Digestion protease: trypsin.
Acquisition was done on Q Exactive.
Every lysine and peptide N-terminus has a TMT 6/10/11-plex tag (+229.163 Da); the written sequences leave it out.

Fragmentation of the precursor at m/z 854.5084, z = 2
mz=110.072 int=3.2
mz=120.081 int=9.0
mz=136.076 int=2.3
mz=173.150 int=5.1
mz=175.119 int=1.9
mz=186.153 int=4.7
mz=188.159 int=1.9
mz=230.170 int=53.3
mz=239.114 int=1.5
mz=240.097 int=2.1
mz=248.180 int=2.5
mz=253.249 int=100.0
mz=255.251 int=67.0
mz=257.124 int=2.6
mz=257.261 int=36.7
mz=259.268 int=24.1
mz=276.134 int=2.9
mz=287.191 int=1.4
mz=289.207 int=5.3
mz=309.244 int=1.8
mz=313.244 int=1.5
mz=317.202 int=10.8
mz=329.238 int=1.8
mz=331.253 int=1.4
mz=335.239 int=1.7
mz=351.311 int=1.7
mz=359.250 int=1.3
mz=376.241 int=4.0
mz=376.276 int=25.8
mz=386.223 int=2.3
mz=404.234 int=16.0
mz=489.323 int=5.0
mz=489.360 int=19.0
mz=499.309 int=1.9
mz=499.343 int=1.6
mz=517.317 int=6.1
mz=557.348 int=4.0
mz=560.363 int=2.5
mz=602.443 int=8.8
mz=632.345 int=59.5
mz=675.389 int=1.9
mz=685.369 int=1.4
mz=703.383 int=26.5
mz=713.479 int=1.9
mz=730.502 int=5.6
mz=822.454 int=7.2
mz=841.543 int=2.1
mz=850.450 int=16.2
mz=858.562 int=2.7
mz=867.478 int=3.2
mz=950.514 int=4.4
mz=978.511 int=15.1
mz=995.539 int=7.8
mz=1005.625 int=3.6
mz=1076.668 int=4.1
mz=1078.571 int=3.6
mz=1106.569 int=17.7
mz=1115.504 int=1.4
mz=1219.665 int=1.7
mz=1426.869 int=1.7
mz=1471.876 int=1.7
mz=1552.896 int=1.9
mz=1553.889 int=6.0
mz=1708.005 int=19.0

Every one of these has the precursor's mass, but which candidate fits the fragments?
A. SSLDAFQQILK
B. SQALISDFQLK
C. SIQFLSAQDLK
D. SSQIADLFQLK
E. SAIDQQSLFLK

Candidate A.

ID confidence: 0.99
Peak annotations: 632.345 -> b4; 230.170 -> tag ion; 703.383 -> b5; 376.276 -> y1; 1708.005 -> prec; 489.360 -> y2; 1106.569 -> b8; 850.450 -> b6; 404.234 -> b2; 978.511 -> b7; 317.202 -> b1; 120.081 -> Imm-F; 602.443 -> y3; 822.454 -> a6; 517.317 -> b3; 730.502 -> y4; 289.207 -> a1; 489.323 -> a3; 950.514 -> a7; 1076.668 -> y7; 376.241 -> a2; 1078.571 -> a8; 1005.625 -> y6; 276.134 -> internal FQ; 858.562 -> y5; 257.124 -> internal QQ; 386.223 -> b2-H2O; 713.479 -> y4-NH3; 499.309 -> b3-H2O; 675.389 -> a5; 685.369 -> b5-H2O; 359.250 -> y1-NH3